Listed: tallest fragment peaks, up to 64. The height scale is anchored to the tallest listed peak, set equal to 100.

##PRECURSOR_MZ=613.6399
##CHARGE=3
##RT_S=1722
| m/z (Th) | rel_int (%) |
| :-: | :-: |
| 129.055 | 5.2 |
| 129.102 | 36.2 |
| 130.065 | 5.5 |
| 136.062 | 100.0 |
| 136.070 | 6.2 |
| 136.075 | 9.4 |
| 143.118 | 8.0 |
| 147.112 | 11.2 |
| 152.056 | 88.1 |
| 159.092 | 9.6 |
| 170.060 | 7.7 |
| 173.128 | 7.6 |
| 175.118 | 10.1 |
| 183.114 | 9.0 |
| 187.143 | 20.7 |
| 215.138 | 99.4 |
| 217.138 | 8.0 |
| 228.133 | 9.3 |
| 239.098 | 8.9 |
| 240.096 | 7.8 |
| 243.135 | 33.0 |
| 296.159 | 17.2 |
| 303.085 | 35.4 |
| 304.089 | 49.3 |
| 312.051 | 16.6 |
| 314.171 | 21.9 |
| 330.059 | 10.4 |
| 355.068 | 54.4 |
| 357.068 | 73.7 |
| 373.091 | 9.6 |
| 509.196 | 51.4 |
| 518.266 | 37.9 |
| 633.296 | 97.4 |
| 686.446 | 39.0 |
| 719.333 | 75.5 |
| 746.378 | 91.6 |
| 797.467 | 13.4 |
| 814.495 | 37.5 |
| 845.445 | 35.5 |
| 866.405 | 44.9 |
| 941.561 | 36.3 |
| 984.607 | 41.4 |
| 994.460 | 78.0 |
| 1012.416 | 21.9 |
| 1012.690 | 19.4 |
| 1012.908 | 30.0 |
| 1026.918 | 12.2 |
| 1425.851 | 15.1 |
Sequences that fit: {"[Formyl]-DLDHPIFQVIDQQSR": 0.65}
Precursor neutral mass: 1837.898 Da
Peaks accounted for:
175.118: y1
518.266: y4
633.296: y5
746.378: y6
845.445: y7
509.196: b4
719.333: b6
866.405: b7
994.460: b8

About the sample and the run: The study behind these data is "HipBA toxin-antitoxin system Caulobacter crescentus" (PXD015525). This one is from Caulobacter vibrioides NA1000. Sample conditions: strain: NA1000; material: cells; genotype: wild type; time: exponential phase; medium: PYE; extract: SCX fraction, IMAC phosphopeptide enrichment. Peptides were produced with trypsin as the protease. Which instrument and fragmentation? Q Exactive and HCD.